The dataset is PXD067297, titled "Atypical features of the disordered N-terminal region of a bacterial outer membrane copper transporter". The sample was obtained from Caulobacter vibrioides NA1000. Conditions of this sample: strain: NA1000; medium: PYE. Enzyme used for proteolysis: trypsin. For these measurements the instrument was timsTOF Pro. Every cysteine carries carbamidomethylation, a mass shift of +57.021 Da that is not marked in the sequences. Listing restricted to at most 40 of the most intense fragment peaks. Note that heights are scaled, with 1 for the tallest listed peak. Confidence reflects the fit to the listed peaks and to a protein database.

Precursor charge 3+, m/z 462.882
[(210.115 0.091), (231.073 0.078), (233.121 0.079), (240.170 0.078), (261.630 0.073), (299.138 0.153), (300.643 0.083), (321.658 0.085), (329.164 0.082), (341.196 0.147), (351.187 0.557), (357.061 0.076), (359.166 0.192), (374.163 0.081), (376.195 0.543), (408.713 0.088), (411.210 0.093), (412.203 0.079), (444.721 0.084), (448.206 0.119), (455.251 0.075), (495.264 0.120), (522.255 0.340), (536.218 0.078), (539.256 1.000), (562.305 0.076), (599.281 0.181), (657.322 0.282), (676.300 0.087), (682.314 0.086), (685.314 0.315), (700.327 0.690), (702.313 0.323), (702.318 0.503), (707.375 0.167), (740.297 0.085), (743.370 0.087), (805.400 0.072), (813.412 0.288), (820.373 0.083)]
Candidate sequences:
1) GRHNGYYYNSR | almost certain, 99%
Theoretical neutral mass: 1385.6225 Da | Intensity explained: 51% | Backbone bonds with an ion: 6 of 10 | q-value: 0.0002 | Protein: Uncharacterized protein (CCNA_02517, A0A0H3CAV6) | Organism: Caulobacter vibrioides | Measured neutral mass: 1385.624 Da
Identified fragments:
- y4, 539.26
- b3, 351.19
- y3, 376.20
- y5, 702.32
- b5, 522.26
- b6, 685.31
- a6, 657.32
- y3-NH3, 359.17
- b4-NH3, 448.21
- b4++, 233.12
- b5++, 261.63